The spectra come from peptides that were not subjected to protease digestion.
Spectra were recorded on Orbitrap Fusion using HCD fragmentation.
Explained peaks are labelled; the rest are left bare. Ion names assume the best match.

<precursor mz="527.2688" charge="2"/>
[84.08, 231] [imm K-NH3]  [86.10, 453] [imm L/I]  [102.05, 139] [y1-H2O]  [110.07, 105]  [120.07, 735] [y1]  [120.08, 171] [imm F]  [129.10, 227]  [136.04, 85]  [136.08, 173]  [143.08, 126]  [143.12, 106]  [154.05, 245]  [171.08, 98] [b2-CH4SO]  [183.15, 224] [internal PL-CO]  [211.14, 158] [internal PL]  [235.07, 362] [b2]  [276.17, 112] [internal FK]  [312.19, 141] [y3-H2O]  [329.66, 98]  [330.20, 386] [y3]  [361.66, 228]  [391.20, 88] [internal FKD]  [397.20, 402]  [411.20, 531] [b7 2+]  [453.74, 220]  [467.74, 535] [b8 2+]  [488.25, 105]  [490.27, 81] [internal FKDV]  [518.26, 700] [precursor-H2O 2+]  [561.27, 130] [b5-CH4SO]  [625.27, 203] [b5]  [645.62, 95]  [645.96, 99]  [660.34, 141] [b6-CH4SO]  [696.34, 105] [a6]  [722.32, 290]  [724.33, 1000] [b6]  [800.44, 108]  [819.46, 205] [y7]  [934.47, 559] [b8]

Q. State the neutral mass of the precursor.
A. 1052.523 Da, where the mass equals 2 times (m/z − 1.00728).

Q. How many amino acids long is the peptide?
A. The peptide is 9 residues long.

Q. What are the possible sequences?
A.
- SM[Oxidation]FKDVPLT (99%)